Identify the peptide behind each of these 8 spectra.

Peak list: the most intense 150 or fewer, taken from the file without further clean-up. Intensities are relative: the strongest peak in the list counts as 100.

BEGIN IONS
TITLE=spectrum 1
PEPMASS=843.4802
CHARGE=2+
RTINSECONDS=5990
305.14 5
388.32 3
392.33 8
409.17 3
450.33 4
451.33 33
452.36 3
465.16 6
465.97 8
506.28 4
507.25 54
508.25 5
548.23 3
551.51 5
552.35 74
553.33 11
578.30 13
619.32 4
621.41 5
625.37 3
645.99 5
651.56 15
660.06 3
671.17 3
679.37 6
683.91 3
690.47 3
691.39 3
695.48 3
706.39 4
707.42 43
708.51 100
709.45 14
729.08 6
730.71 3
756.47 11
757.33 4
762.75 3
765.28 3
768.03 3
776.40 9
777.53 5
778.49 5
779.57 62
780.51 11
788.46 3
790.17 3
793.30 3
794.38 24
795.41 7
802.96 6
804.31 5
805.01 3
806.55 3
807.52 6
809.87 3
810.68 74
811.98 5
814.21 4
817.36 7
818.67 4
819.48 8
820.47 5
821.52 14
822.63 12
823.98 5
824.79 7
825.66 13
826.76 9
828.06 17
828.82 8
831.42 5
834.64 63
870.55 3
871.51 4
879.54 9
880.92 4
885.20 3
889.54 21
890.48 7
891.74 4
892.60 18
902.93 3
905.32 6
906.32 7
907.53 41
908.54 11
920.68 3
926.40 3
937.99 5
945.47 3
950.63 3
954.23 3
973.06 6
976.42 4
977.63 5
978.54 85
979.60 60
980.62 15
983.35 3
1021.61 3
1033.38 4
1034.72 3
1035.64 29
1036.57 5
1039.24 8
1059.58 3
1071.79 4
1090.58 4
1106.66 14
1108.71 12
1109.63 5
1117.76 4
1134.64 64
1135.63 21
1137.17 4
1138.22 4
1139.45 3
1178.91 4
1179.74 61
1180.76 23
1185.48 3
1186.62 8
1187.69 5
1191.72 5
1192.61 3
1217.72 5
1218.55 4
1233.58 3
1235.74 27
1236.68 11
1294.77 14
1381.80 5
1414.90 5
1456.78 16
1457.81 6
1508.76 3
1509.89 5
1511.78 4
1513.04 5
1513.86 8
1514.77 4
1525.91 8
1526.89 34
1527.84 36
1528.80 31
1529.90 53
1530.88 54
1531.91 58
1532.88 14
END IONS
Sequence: [TMTpro]-SDAESLAGVTK[TMTpro] (very strong, 99%)
PTMs: a TMTpro tag on the N-terminus and a TMTpro tag on K11
Formula: C60[13C]14H126N14[15N]4O25
Theoretical neutral mass: 1684.9493 Da
Matched intensity: 57%
Backbone bonds with an ion: 10 of 10
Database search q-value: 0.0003
Precursor neutral mass: 1684.946 Da
Assigned peaks:
708.51: y4
978.54: b7
552.35: y2
1134.64: b9
834.64: precursor-H2O^2+
779.57: y5
1179.74: y9
979.60: y7
507.25: b2
707.42: b4
907.53: b6
451.33: y1
1035.64: b8
1235.74: b10
794.38: b5
1180.76: y9 iso1
889.54: b6-H2O
1135.63: b9 iso1
892.60: y6
980.62: y7 iso1
651.56: y3
709.45: y4 iso1
1106.66: a9
1294.77: y10
578.30: b3
1108.71: y8
553.33: y2 iso1
1236.68: b10 iso1
908.54: b6 iso1
780.51: y5 iso1
776.40: b5-H2O
879.54: a6
392.33: b1
795.41: b5 iso1
890.48: b6-H2O iso1
679.37: a4
1036.57: b8 iso1
1217.72: b10-H2O
777.53: b5-H2O iso1
508.25: b2 iso1
1109.63: y8 iso1
1218.55: b10-H2O iso1
690.47: y4-H2O
452.36: y1 iso1

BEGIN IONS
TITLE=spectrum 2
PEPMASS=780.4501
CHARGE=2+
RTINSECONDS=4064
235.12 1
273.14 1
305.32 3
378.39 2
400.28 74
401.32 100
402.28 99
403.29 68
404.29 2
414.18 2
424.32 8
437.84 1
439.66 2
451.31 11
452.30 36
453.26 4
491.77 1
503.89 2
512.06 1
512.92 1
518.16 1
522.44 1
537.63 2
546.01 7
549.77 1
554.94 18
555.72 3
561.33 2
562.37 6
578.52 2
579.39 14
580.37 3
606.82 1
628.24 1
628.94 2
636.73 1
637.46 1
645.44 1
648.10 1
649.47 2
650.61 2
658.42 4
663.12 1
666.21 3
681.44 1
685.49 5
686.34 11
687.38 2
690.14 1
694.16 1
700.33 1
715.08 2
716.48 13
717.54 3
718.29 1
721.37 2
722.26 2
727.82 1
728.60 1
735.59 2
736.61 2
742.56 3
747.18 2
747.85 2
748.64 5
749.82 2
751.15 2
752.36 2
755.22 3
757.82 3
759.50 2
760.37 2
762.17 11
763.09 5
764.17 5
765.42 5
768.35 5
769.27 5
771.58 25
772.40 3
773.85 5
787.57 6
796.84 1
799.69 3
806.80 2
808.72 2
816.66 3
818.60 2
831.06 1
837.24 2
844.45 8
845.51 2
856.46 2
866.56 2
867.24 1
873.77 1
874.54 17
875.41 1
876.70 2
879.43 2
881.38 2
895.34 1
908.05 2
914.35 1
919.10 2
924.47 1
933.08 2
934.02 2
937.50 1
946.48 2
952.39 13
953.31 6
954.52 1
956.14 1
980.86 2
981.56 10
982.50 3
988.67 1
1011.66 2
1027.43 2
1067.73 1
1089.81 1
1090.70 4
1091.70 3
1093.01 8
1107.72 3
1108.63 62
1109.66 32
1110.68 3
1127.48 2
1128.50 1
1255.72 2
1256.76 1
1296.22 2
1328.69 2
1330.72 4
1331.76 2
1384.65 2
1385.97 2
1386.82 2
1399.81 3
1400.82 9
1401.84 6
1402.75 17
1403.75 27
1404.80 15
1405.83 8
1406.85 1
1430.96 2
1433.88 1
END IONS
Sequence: [TMTpro]-FPHSAHQK[TMTpro] (very strong, 99%)
PTMs: a TMTpro tag on the N-terminus and a TMTpro tag on K8
Formula: C59[13C]14H112N16[15N]4O17
Theoretical neutral mass: 1558.8865 Da
Matched intensity: 28%
Backbone bonds with an ion: 7 of 7
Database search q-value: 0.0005
Precursor neutral mass: 1558.886 Da
Assigned peaks:
1108.63: y7
452.30: b1
771.58: precursor-H2O^2+
554.94: y7^2+
874.54: y5
579.39: y2
716.48: y3
451.31: y1
686.34: b3
981.56: b6
424.32: a1
844.45: b5
562.37: y2-NH3
787.57: y4
1090.70: y7-H2O
658.42: a3
453.26: b1 iso1
717.54: y3 iso1
982.50: b6 iso1
580.37: y2 iso1
561.33: y2-H2O
1011.66: y6
687.38: b3 iso1
845.51: b5 iso1
875.41: y5 iso1

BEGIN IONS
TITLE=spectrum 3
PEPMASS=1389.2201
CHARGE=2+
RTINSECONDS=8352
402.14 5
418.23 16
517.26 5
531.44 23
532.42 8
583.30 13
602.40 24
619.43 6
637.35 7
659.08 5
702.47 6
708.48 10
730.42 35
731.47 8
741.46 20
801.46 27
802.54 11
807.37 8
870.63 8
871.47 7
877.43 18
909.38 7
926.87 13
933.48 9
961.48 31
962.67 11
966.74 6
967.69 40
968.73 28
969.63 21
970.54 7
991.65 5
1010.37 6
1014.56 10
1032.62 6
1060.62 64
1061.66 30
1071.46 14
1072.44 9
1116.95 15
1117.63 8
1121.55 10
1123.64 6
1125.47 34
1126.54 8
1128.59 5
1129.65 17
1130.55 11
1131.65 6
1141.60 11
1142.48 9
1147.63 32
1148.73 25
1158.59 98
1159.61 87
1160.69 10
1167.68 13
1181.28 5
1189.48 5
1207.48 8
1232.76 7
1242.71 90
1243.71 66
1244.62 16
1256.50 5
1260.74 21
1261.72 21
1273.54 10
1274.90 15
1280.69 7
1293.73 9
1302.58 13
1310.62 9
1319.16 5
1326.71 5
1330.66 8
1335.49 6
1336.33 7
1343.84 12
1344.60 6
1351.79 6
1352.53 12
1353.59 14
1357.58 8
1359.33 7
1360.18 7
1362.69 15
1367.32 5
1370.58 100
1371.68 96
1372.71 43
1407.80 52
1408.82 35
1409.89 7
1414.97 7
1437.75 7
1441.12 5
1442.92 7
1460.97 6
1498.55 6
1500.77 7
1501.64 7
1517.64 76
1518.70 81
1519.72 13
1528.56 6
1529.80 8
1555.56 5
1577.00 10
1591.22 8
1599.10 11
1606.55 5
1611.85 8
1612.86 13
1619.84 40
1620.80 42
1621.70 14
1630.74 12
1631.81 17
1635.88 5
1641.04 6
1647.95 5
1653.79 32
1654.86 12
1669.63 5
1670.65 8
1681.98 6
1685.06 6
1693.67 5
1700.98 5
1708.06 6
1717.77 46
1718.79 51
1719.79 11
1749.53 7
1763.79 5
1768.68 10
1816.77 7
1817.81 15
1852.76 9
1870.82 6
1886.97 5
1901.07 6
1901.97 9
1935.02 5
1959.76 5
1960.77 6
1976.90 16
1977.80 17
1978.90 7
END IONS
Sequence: [TMTpro]-LIAQAC[Carbamidomethyl]VSIFPDSGHFNVDNIR (very strong, 99%)
PTMs: a TMTpro tag on the N-terminus and carbamidomethylation on C6
Formula: C117[13C]7H194N32[15N]2O36S
Theoretical neutral mass: 2776.4291 Da
Matched intensity: 63%
Backbone bonds with an ion: 16 of 21
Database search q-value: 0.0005
Precursor neutral mass: 2776.426 Da
Assigned peaks:
1370.58: y12
1158.59: y10
1371.68: y12 iso1
1242.71: b9-H2O
1159.61: y10 iso1
1518.70: y13 iso1
1517.64: y13
1243.71: b9-H2O iso1
1060.62: b7
1407.80: b10
1718.79: y15 iso1
1717.77: y15
1620.80: b12 iso1
1619.84: b12
730.42: b4 or y6
1408.82: b10 iso1
1147.63: b8
961.48: b6
1061.66: b7 iso1
801.46: b5
1148.73: b8 iso1
602.40: b3
531.44: b2
1260.74: b9
1261.72: b9 iso1
877.43: y7
1977.80: y17 iso1
1129.65: b8-H2O
418.23: b1
1976.90: y17
1353.59: y12-NH3
1071.46: y9
1630.74: y14
802.54: b5 iso1
962.67: b6 iso1
1141.60: y10-NH3
1273.54: y11
1014.56: y8
1142.48: y10-NH3 iso1
1072.44: y9 iso1
933.48: a6
532.42: b2 iso1
1816.77: y16
1232.76: a9
637.35: y11^2+
702.47: a4
1960.77: y17-NH3 iso1
1032.62: a7
1901.07: b15
1256.50: y11-NH3
402.14: y3
1763.79: b14
517.26: y4
1959.76: y17-NH3

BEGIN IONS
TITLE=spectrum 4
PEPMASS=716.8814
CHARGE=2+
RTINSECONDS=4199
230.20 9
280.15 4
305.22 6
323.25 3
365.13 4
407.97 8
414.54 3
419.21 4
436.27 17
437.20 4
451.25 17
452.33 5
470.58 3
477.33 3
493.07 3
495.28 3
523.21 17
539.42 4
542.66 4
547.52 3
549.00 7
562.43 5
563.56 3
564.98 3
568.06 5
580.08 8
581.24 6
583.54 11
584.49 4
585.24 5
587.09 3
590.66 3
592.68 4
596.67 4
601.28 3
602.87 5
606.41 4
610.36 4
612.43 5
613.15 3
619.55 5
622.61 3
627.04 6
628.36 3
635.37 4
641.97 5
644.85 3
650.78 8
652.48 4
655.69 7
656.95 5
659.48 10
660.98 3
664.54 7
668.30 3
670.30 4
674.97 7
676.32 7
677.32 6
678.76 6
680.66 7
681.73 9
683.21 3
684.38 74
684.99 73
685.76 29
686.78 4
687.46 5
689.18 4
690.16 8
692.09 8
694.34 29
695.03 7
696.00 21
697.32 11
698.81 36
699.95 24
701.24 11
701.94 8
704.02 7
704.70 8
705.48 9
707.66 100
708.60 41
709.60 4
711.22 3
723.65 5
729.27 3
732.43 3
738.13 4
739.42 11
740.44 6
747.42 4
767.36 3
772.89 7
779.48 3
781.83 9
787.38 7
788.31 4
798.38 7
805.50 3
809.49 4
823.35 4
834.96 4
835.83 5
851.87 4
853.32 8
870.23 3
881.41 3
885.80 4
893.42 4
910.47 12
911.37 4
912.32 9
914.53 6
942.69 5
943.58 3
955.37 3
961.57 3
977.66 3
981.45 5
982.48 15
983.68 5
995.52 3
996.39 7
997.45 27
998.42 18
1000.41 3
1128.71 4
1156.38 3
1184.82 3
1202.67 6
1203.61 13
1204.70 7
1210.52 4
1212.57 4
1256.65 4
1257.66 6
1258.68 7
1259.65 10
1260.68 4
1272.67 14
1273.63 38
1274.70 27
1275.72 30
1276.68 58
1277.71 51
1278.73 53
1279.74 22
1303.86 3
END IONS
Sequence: [TMTpro]-MSSENEK[TMTpro] (strong, 95%)
PTMs: a TMTpro tag on the N-terminus and a TMTpro tag on K7
Formula: C47[13C]14H103N11[15N]4O21S
Theoretical neutral mass: 1431.7525 Da
Matched intensity: 21%
Backbone bonds with an ion: 6 of 6
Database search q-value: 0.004
Precursor neutral mass: 1431.748 Da
Assigned peaks:
707.66: precursor-H2O^2+
694.34: y3
997.45: y6
998.42: y6 iso1
451.25: y1
436.27: b1
523.21: b2
982.48: b6
910.47: y5
739.42: b4
853.32: b5
676.32: y3-H2O
740.44: b4 iso1
452.33: y1 iso1
983.68: b6 iso1
911.37: y5 iso1
437.20: b1 iso1
893.42: y5-NH3
823.35: y4
495.28: a2

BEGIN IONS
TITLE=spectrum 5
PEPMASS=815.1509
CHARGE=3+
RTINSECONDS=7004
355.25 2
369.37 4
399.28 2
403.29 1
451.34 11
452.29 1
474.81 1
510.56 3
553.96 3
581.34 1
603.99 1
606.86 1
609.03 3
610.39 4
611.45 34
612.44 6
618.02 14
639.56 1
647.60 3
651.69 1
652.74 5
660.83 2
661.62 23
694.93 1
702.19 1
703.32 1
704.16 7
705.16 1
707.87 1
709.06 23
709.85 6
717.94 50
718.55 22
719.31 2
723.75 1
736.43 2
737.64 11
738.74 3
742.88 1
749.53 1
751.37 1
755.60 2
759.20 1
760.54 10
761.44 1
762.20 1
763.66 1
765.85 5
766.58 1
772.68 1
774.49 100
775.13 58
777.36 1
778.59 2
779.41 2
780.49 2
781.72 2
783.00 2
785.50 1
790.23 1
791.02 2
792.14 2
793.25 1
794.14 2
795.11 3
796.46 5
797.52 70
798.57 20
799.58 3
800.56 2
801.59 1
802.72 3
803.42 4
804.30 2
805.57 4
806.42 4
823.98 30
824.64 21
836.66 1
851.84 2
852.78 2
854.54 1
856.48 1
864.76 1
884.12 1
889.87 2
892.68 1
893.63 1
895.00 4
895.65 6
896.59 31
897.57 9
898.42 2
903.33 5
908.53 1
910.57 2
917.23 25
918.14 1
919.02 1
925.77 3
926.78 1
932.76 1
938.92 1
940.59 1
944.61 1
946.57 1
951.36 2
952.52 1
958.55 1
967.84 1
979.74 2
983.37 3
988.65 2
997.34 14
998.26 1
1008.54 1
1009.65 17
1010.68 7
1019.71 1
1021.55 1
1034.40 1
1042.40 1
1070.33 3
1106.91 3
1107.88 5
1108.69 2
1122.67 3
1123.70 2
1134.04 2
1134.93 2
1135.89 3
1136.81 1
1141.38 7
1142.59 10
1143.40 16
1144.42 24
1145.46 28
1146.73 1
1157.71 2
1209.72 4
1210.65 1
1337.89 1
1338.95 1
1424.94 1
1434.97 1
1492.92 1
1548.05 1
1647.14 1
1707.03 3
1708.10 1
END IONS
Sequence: [TMTpro]-K[TMTpro]PNASQSLLVWC[Carbamidomethyl]K[TMTpro] (very strong, 99%)
PTMs: a TMTpro tag on the N-terminus, a TMTpro tag on K1, carbamidomethylation on C12 and a TMTpro tag on K13
Formula: C92[13C]21H186N22[15N]6O28S
Theoretical neutral mass: 2442.4239 Da
Matched intensity: 57%
Backbone bonds with an ion: 11 of 12
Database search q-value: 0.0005
Precursor neutral mass: 2442.431 Da
Assigned peaks:
774.49: b9^2+
797.52: y3
717.94: b8^2+
611.45: y2
896.59: y4
823.98: b10^2+
917.23: b11^2+
661.62: b7^2+
709.06: b8-H2O^2+
798.57: y3 iso1
1009.65: y5
997.34: b12^2+
618.02: b6^2+
451.34: y1
737.64: b1
897.57: y4 iso1
1010.68: y5 iso1
612.44: y2 iso1
796.46: y11-H2O^2+
805.57: y11^2+
1209.72: y7
369.37: b1^2+
553.96: b5^2+
1122.67: y6
1707.03: y12
510.56: b4^2+
738.74: b1 iso1
609.03: b6-H2O^2+
779.41: y3-H2O
1123.70: y6 iso1
1210.65: y7 iso1
1708.10: y12 iso1
452.29: y1 iso1

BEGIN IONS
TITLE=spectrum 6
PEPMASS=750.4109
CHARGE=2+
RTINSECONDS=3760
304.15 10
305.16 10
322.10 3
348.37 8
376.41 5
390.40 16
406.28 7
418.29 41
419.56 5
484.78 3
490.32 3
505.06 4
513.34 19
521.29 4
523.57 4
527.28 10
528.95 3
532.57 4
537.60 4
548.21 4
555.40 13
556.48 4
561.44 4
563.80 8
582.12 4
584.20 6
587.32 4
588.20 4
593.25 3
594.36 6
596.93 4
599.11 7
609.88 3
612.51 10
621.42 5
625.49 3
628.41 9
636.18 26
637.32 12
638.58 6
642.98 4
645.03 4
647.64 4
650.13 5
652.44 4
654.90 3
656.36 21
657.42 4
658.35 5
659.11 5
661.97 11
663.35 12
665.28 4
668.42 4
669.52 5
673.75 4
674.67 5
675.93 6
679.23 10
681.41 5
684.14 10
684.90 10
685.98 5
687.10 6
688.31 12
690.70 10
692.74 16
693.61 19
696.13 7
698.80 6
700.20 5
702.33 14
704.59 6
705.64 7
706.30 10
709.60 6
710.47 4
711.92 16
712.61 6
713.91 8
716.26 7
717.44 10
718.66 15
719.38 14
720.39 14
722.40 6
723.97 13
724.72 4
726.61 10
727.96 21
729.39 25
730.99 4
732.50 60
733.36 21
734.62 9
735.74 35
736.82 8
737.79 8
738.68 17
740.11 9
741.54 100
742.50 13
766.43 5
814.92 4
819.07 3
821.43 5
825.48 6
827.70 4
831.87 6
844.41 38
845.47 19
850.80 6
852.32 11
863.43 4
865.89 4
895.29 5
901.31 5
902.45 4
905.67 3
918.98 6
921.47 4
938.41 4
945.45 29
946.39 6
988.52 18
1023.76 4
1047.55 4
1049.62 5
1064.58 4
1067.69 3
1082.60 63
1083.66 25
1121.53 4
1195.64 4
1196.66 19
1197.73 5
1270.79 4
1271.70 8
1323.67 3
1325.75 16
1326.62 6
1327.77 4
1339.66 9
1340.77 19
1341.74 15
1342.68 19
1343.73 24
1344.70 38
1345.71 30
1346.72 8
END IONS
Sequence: [TMTpro]-IHTPVSQEER (strong, 95%)
PTMs: a TMTpro tag on the N-terminus
Formula: C58[13C]7H107N17[15N]2O21
Theoretical neutral mass: 1498.8064 Da
Matched intensity: 30%
Backbone bonds with an ion: 6 of 9
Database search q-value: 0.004
Precursor neutral mass: 1498.807 Da
Assigned peaks:
741.54: precursor-H2O^2+
1082.60: y9
418.29: b1
844.41: y7
945.45: y8
1083.66: y9 iso1
729.39: y6-H2O
656.36: b3
1196.66: b8
845.47: y7 iso1
1325.75: b9
555.40: b2
527.28: a2
304.15: y2
628.41: a3
1326.62: b9 iso1
946.39: y8 iso1
1197.73: b8 iso1
1049.62: b7-H2O
556.48: b2 iso1
1064.58: y9-H2O
657.42: b3 iso1
1067.69: b7

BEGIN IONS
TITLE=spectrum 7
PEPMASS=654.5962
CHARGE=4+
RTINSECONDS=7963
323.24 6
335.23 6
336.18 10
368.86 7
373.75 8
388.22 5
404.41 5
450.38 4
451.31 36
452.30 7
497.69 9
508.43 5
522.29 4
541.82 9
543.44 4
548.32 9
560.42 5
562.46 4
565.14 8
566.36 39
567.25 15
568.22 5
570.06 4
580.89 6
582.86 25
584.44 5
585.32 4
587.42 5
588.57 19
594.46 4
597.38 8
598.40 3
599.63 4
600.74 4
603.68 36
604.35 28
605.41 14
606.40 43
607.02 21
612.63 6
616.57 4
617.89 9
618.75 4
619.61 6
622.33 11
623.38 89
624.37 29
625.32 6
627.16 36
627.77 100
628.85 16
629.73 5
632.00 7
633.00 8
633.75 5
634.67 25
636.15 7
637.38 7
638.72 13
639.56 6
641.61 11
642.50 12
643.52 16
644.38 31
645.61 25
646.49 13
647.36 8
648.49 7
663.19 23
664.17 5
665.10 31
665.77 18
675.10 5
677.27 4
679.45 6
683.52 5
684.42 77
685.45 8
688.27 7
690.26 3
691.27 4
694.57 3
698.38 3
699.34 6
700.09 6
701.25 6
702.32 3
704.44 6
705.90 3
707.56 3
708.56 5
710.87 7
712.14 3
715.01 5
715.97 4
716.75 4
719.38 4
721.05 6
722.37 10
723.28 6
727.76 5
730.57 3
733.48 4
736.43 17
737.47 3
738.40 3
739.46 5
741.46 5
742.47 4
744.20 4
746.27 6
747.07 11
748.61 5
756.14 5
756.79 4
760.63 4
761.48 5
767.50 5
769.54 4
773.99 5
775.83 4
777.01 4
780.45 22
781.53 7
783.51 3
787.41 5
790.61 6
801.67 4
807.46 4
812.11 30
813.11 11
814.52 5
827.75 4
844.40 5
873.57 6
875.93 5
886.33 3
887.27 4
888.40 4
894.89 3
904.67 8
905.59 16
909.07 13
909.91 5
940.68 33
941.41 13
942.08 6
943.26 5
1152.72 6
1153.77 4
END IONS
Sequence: [TMTpro]-NGIAFM[Oxidation]GPPSQAMWALGDK[TMTpro] (strong, 85%); else [TMTpro]-NGIAFMGPPSQAM[Oxidation]WALGDK[TMTpro] (very weak, 5%)
The doubt is over which residue is modified.
PTMs: a TMTpro tag on the N-terminus, oxidation on M6 and a TMTpro tag on K19
Formula: C105[13C]14H185N25[15N]4O32S2
Theoretical neutral mass: 2614.3533 Da
Matched intensity: 21%
Backbone bonds with an ion: 6 of 18
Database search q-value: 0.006
Precursor neutral mass: 2614.356 Da
Assigned peaks (first sequence):
623.38: y3
566.36: y2
603.68: b9^2+
451.31: y1
940.68: b15^2+
812.11: b13^2+
624.37: y3 iso1
736.43: y4
567.25: y2 iso1
548.32: y2-H2O
452.30: y1 iso1
737.47: y4 iso1

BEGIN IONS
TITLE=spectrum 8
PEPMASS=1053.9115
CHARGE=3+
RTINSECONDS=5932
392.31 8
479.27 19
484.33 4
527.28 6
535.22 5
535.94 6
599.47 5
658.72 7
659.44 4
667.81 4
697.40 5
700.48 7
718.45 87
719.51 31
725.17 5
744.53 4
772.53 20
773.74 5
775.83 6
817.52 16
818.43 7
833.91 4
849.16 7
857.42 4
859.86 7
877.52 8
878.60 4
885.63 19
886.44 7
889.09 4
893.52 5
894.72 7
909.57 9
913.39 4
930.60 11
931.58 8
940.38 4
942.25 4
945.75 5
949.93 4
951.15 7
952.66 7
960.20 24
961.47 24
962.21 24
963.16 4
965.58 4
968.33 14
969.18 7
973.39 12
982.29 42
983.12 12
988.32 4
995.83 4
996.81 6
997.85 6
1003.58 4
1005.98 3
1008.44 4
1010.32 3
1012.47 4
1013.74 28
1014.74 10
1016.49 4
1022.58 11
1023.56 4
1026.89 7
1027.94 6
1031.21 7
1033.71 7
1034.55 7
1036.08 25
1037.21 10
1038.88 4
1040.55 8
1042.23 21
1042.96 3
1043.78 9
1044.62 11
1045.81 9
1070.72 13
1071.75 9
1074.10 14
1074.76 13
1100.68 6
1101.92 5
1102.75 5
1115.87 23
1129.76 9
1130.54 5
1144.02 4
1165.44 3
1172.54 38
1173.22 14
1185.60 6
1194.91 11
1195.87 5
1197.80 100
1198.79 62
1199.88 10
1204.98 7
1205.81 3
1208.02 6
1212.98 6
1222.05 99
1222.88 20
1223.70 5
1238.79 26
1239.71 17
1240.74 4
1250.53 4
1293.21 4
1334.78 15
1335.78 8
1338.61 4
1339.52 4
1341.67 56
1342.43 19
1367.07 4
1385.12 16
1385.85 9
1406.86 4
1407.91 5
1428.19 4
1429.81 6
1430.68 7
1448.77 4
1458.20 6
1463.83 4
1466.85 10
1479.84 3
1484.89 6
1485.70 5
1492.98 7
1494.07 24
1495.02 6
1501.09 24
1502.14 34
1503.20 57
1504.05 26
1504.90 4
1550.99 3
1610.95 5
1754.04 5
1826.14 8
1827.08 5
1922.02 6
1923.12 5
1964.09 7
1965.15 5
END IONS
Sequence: [TMTpro]-SSPPVLQGPAPAGFSQHPGLLVPHTHAR (very strong, 99%)
PTMs: a TMTpro tag on the N-terminus
Formula: C137[13C]7H224N40[15N]2O38
Theoretical neutral mass: 3158.7062 Da
Matched intensity: 52%
Backbone bonds with an ion: 18 of 27
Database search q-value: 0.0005
Precursor neutral mass: 3158.713 Da
Assigned peaks:
1197.80: y11
1222.05: b22^2+
718.45: y6
1198.79: y11 iso1
1341.67: y26^2+
982.29: b17^2+
1172.54: b21^2+
719.51: y6 iso1
1013.74: b7
1238.79: b10
961.47: y18^2+
1115.87: b20^2+
772.53: b5
885.63: b6
479.27: b2
1239.71: b10 iso1
1385.12: y27^2+
817.52: y7
1334.78: y12
1074.10: y21^2+
1070.72: b8
930.60: y8
1194.91: y23^2+
1014.74: b7 iso1
1043.78: y9
1071.75: b8 iso1
392.31: b1
877.52: y16^2+
931.58: y8 iso1
1826.14: b16
818.43: y7 iso1
700.48: y6-H2O
849.16: y15^2+
886.44: b6 iso1
1100.68: y10
1922.02: y18
1923.12: y18 iso1
1827.08: b16 iso1
1610.95: b14
1754.04: y16
1406.86: b12
1463.83: b13
484.33: y4

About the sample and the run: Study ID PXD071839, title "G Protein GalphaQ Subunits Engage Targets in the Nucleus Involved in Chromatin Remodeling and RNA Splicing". Sample: Homo sapiens. Recorded for this sample: strain: HEK293A; material: cells; extract: streptavidin pulldown of biotinylated proteins; multiplexed conditions: Galphaq(Q209L)-TurboID, Galphaq(wild type)-TurboID, TurboID-CaaX control. Cleaved with trypsin. For these measurements the instrument was Orbitrap Fusion and fragmentation was done by CID. Fragment tolerance: 0.5 m/z.